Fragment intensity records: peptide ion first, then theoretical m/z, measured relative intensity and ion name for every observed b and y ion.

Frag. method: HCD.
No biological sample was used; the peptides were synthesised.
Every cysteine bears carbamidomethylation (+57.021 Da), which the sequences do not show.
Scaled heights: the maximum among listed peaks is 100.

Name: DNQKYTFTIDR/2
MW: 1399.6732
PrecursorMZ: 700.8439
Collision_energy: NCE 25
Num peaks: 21
175.119 18 y_1
230.077 12 b_2
290.146 6 y_2
358.136 22 b_3
403.230 6 y_3
486.231 8 b_4
504.278 14 y_4
522.280 10 y_8++
586.309 14 y_9++
643.330 52 y_10++
649.294 19 b_5
651.346 19 y_5
750.342 5 b_6
752.394 56 y_6
897.410 3 b_7
915.457 100 y_7
998.458 1 b_8
1043.552 32 y_8
1111.542 2 b_9
1171.611 4 y_9
1226.569 7 b_10

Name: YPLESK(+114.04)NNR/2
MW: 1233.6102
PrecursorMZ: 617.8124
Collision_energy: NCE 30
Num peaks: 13
175.119 3 y_1
261.123 15 b_2
289.162 2 y_2
374.207 5 b_3
403.205 4 y_3
487.754 5 y_7++
503.250 6 b_4
536.281 100 y_8++
645.343 6 y_4
732.375 30 y_5
861.417 40 y_6
974.501 39 y_7
1071.554 12 y_8

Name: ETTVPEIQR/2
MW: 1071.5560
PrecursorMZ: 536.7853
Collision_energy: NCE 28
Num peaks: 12
175.119 3 y_1
231.098 6 b_2
303.178 2 y_2
321.682 37 y_5++
332.145 11 b_3
371.216 2 y_6++
416.262 6 y_3
431.214 2 b_4
545.304 2 y_4
642.357 100 y_5
741.425 5 y_6
842.473 10 y_7

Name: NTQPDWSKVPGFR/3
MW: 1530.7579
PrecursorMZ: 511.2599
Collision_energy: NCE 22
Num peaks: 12
216.098 15 b_2
238.634 5 y_4++
344.156 5 b_3
476.262 23 y_4
479.225 2 b_8++
488.772 6 y_8++
528.759 2 b_9++
546.285 2 y_9++
575.330 4 y_5
594.812 100 y_10++
658.841 33 y_11++
709.365 9 y_12++

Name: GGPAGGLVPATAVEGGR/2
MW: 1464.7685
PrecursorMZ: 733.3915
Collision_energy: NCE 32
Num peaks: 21
175.119 2 y_1
212.103 9 b_3
283.140 6 b_4
289.162 4 y_3
340.162 6 b_5
397.183 6 b_6
418.204 2 y_4
510.267 13 b_7
517.273 1 y_5
588.310 2 y_6
592.325 2 y_13++
609.336 9 b_8
676.370 2 y_15++
689.358 2 y_7
760.395 2 y_8
857.448 100 y_9
956.516 24 y_10
1069.600 6 y_11
1126.621 11 y_12
1183.643 16 y_13
1254.680 3 y_14

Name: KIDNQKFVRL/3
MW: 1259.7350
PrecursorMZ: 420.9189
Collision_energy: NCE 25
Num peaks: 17
242.186 1 b_2
267.674 7 y_4++
288.203 5 y_2
331.721 5 y_5++
357.213 7 b_3
364.208 2 b_6++
387.271 16 y_3
395.750 2 y_6++
437.743 2 b_7++
452.772 23 y_7++
471.256 6 b_4
510.285 50 y_8++
534.340 64 y_4
566.827 100 y_9++
599.315 5 b_5
662.435 11 y_5
727.410 3 b_6

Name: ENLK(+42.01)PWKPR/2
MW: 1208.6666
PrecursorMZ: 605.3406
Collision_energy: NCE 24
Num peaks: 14
175.119 1 y_1
244.093 11 b_2
272.172 17 y_2
357.177 7 b_3
400.267 4 y_3
427.256 6 y_6++
483.798 12 y_7++
527.282 14 b_4
540.819 10 y_8++
586.346 3 y_4
683.399 100 y_5
853.504 15 y_6
938.509 1 b_7
966.588 7 y_7

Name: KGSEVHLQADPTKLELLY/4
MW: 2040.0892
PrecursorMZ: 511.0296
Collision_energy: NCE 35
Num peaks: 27
137.081 6 b_3++
182.081 100 y_1
295.165 6 y_2
319.666 6 b_6++
376.208 3 b_7++
402.198 2 b_4
440.238 10 b_8++
475.756 5 b_9++
501.267 3 b_5
502.275 5 b_14+++
533.270 25 b_10++
545.290 7 b_15+++
546.303 1 y_9++
581.796 2 b_11++
582.984 8 b_16+++
619.332 1 y_16+++
620.679 1 b_17+++
632.320 9 b_12++
638.326 7 b_6
696.367 3 b_13++
751.410 4 b_7
752.910 3 b_14++
817.431 3 b_15++
873.973 2 b_16++
879.468 1 b_8
950.505 1 b_9
1065.532 6 b_10

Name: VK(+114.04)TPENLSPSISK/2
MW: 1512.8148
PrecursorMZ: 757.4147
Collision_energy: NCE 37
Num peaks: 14
147.113 13 y_1
234.145 36 y_2
342.214 28 b_2
347.229 12 y_3
434.261 11 y_4
443.261 44 b_3
531.314 100 y_5
536.288 6 y_10++
618.346 37 y_6
731.430 11 y_7
845.473 16 y_8
974.515 7 y_9
1071.568 57 y_10
1172.616 24 y_11

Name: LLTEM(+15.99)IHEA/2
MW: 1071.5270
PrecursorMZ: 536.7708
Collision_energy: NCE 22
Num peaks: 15
227.175 47 b_2
328.223 6 b_3
356.156 6 y_3
423.687 21 y_7++
457.266 1 b_4
469.241 4 y_4
480.229 8 y_8++
492.247 4 b_8++
604.301 2 b_5
616.276 7 y_5
717.385 1 b_6
745.319 12 y_6
846.366 100 y_7
854.444 2 b_7
959.450 8 y_8

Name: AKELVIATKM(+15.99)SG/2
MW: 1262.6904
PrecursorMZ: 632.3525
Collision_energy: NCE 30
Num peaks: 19
163.071 10 y_2
200.139 29 b_2
310.107 68 y_3
329.182 32 b_3
438.202 44 y_4
442.266 50 b_4
539.249 52 y_5
541.334 100 b_5
551.320 24 b_10++
594.836 27 b_11++
610.286 80 y_6
654.419 73 b_6
723.371 95 y_7
725.456 49 b_7
822.439 52 y_8
826.503 38 b_8
935.523 21 y_9
954.598 75 b_9
1064.566 23 y_10